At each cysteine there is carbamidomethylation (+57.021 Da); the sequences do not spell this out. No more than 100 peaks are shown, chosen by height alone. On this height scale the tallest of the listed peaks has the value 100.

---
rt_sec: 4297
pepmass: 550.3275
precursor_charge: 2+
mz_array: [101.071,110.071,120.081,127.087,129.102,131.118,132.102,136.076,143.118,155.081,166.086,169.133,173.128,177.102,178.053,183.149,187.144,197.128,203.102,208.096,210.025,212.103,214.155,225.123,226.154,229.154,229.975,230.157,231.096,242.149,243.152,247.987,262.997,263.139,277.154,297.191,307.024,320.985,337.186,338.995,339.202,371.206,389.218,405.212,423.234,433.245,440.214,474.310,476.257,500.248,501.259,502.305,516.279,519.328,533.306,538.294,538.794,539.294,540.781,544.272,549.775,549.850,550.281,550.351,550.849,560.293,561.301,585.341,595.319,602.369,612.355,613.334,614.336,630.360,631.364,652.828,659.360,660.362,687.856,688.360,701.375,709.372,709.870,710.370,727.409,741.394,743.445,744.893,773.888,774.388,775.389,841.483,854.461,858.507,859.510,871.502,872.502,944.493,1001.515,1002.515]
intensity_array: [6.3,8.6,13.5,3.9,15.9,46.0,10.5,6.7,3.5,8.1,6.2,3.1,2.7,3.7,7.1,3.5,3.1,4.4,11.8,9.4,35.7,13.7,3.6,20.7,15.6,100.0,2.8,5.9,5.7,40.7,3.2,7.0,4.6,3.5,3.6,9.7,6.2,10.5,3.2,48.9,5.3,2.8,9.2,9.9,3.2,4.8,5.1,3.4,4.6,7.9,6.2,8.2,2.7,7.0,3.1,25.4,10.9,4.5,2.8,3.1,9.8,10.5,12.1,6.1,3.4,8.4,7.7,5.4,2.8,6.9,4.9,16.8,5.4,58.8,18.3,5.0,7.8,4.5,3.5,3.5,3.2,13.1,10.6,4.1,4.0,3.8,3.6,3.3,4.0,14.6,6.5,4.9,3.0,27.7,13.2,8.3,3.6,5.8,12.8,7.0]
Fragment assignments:
| m/z | ion |
|---|---|
| 132.102 | y1 +L |
| 229.154 | y2 +P |
| 858.507 | y7 |
| 242.149 | b2 +LQ |
| 339.202 | b3 +P |
| 630.360 | b5 +KY |
| 743.445 | b6 +L |
| 871.502 | b7 +Q |
| 841.483 | y7-17 |
| 225.123 | b2-17 |
| 612.355 | b5-18 |
| 613.334 | b5-17 |
| 214.155 | a2 |
| 602.369 | a5 |
| 389.218 | PKY internal |
| 405.212 | YLQ internal |
| 502.305 | PKYL internal |
| 533.306 | KYLQ internal |
| 727.409 | PKYLQP internal |
| 101.071 | imm. Q |
| 136.076 | imm. Y |
| 230.157 | y2 13C |
| 243.152 | b2 13C |
| 614.336 | b5-17 13C |
| 631.364 | b5 13C |
| 859.510 | y7 13C |
| 872.502 | b7 13C |
Plausible peptides:
* LQPKYLQPL	99%
Modified residues: none
Calculated mass: 1098.6437 Da
Error: -3.0 ppm
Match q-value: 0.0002
Protein match: Sodium/potassium-transporting ATPase subunit beta-1 (ATP1B1, P05026)
Protein positions: 250-258
Species: Homo sapiens
Order not shown by the fragments: L1-Q2, K4-Y5

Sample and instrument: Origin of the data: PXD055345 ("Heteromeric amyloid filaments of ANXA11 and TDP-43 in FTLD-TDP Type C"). The specimen is from Homo sapiens. Experimental condition: material: prefrontal cortex, sarkosyl-insoluble filament extract; clinical group: FTLD-TDP type C; extract: sarkosyl-insoluble, chymotrypsin digest; fraction: 4. Peptides were generated by digestion with chymotrypsin. Tandem mass spectra were obtained on Q Exactive Plus by means of HCD fragmentation.